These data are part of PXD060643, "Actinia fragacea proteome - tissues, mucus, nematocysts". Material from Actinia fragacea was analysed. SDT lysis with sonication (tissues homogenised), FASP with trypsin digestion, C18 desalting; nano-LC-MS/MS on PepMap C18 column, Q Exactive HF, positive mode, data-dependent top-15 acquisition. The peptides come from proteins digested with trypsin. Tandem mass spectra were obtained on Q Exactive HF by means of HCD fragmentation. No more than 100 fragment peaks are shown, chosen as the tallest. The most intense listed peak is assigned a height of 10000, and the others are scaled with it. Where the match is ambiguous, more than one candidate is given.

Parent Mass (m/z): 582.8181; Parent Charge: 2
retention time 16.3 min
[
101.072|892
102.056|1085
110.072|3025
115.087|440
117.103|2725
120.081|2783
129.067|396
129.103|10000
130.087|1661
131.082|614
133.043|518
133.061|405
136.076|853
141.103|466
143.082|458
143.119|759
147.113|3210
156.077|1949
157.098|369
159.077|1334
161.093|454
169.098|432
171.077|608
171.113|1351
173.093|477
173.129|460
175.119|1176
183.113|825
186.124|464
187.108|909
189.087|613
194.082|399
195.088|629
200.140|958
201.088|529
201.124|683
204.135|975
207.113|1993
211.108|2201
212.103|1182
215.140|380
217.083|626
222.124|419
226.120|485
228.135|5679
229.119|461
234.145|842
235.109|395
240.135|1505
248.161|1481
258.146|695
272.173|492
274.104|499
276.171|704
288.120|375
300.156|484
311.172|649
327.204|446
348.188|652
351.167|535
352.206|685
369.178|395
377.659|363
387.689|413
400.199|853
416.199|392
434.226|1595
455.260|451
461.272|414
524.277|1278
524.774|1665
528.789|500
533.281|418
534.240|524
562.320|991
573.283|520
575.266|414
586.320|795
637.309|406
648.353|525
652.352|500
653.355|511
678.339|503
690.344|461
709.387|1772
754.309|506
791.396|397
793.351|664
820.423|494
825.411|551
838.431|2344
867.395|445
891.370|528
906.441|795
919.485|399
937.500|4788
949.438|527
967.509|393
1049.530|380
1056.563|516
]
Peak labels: 129.103 is y1-H2O | 228.135 is b2 | 937.500 is y8 | 147.113 is y1 | 120.081 is immonium F | 838.431 is y7 | 211.108 is b2-NH3 | 709.387 is y6 | 524.774 is y9-NH3^2 | 130.087 is y1-NH3 | 434.226 is y4 | 248.161 is y2 | 524.277 is y9-H2O^2 | 102.056 is immonium E | 562.320 is y5 | 200.140 is a2 | 101.072 is immonium Q | 820.423 is y7-H2O | 327.204 is b3 | 533.281 is y9^2 | 919.485 is y8-H2O | 288.120 is int. GET
Sequence: VQVEFKGETK
Posterior probability: 0.99
PTMs: none; Monoisotopic mass: 1163.6186 Da; Share of listed intensity explained: 46%; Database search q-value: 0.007; Neutral mass: 1163.622 Da; Order not fixed by the main ion series: G7-E8